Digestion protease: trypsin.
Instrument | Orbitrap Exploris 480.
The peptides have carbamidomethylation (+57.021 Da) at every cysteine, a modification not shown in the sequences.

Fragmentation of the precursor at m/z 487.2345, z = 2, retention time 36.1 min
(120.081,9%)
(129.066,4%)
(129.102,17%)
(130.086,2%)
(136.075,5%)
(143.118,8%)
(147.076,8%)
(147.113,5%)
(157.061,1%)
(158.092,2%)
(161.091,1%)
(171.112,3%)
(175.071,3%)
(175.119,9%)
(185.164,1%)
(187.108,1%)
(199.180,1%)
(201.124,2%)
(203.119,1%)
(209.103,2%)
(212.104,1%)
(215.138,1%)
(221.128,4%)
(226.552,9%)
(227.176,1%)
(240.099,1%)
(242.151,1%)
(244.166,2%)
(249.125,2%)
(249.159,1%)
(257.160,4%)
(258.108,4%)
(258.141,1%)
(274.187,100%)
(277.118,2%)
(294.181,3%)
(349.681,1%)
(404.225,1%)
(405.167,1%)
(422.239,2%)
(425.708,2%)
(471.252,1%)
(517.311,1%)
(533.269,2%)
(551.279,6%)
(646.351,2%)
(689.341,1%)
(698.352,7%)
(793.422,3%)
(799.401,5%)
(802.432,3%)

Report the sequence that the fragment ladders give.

The precursor, m/z 487.2345 with charge state 2+, has neutral mass 972.454 Da.

y series (read from the C-terminus; start 19.018, water plus a proton):
y1 147.113: +128.095 = K
y2 294.181: +147.068 = F
y3 422.239: +128.058 = Q
y4 551.279: +129.040 = E
y5 698.352: +147.073 = F
y6 799.401: +101.049 = T
Step from the final y ion to the whole peptide (MH+): 174.06 = maybe S + S

That gives [174.06 Da]TFEQFK; these steps do not settle the rest.

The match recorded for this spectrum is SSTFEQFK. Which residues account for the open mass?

Gap 174.06 -> SS (174.064)
Total: 972.455 Da calculated, 972.454 Da from the precursor.

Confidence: 0.99
Fragment annotation:
- y1+, 147.11
- y2+, 294.18
- y3+, 422.24
- y4+, 551.28
- y5+, 698.35
- y5++, 349.68
- y6+, 799.40
- b2+, 175.07
- y1-H2O+, 129.10
- y1-NH3+, 130.09
- y3-H2O+, 404.23
- y4-H2O+, 533.27
- b2-H2O+, 157.06
- b3-H2O+, 258.11
- a2+, 147.08
- Imm-F, 120.08